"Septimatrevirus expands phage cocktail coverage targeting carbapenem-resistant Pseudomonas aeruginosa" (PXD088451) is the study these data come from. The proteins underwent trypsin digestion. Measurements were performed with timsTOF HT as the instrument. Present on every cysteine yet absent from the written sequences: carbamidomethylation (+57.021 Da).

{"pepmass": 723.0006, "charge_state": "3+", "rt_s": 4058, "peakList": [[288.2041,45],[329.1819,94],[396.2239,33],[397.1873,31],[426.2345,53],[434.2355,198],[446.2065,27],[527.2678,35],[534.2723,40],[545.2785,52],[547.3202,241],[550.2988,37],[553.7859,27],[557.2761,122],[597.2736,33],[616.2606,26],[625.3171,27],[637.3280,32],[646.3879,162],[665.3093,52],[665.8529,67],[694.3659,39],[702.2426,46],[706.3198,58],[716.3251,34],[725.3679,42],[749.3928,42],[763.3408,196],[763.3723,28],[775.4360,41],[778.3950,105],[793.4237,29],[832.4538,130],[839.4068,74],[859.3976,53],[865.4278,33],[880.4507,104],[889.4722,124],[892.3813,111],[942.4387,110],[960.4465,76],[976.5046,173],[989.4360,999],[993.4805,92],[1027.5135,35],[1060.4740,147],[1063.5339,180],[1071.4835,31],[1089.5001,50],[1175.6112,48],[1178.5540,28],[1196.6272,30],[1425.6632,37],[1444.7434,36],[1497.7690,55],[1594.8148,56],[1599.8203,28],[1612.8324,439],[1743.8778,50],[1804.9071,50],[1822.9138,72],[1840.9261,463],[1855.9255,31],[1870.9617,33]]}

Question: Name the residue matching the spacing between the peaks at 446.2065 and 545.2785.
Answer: Observed difference: 99.0720. Matching residue: valine (V). Residue mass: 99.0684.

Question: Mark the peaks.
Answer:
ion	m/z
y2	288.2041
y4	534.2723
y6	706.3198
y7	763.3408
y8	892.3813
y9	989.4360
y10	1060.4740
b5	446.2065
b6	545.2785
b9	859.3976
b10	960.4465
b12	1178.5540
b6-H2O	527.2678
b10-H2O	942.4387
b11-H2O	1089.5001

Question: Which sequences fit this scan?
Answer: AAAMTVANETFAPEGGDMDIR (very high)